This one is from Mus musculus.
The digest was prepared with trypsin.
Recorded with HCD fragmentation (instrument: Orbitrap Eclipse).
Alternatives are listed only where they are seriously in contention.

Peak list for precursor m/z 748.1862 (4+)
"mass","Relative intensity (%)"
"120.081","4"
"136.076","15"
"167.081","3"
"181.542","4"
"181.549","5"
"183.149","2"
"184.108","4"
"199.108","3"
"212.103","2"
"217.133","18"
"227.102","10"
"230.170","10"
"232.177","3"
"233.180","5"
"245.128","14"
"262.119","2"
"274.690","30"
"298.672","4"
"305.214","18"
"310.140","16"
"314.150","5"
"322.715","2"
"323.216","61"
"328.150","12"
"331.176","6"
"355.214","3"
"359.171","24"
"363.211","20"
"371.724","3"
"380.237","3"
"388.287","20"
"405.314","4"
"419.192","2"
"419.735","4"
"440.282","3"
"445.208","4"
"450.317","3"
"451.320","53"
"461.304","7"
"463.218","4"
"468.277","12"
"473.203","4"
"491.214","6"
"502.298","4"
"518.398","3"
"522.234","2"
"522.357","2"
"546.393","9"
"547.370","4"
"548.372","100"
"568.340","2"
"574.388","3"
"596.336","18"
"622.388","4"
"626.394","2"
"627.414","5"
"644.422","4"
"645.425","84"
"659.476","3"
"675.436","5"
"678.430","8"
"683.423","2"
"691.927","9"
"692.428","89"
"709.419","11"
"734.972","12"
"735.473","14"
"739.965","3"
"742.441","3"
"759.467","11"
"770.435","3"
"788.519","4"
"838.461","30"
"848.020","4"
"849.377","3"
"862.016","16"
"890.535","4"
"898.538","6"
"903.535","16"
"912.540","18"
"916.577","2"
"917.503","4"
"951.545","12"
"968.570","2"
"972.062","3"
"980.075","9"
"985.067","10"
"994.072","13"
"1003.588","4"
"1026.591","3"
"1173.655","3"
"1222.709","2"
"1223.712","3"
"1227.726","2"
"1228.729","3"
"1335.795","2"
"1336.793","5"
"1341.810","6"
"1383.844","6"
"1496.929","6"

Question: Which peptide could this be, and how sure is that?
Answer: [TMTpro]-YQLEIK[TMTpro]IPETYPFNPPK[TMTpro]
Confidence: 99%

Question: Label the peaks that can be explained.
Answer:
* 451.320 = y1
* 548.372 = y2
* 274.690 = y2++
* 645.425 = y3
* 323.216 = y3++
* 759.467 = y4
* 380.237 = y4++
* 1003.588 = y6
* 502.298 = y6++
* 468.277 = b1
* 596.336 = b2
* 709.419 = b3
* 838.461 = b4
* 951.545 = b5
* 1383.844 = b6
* 692.428 = b6++
* 1496.929 = b7
* 862.016 = b9++
* 912.540 = b10++
* 994.072 = b11++
* 627.414 = y3-H2O
* 742.441 = y4-NH3
* 371.724 = y4-NH3++
* 683.423 = b6-H2O++
* 739.965 = b7-H2O++
* 903.535 = b10-H2O++
* 985.067 = b11-H2O++
* 440.282 = a1
* 568.340 = a2
* 184.108 = int NP-CO
* 199.108 = int PE-CO
* 212.103 = int NP
* 217.133 = int PF-CO
* 227.102 = int PE
* 245.128 = int PF
* 262.119 = int FN
* 310.140 = int PET-H2O
* 328.150 = int PET
* 359.171 = int PFN
* 491.214 = int PETY
* 518.398 = int IK[TMTpro]-CO
* 522.234 = int YPFN
* 546.393 = int IK[TMTpro]
* 659.476 = int IK[TMTpro]I
* 675.436 = int EIK[TMTpro]
* 788.519 = int LEIK[TMTpro]
* 120.081 = immonium F
* 136.076 = immonium Y
* 305.214 = tag ion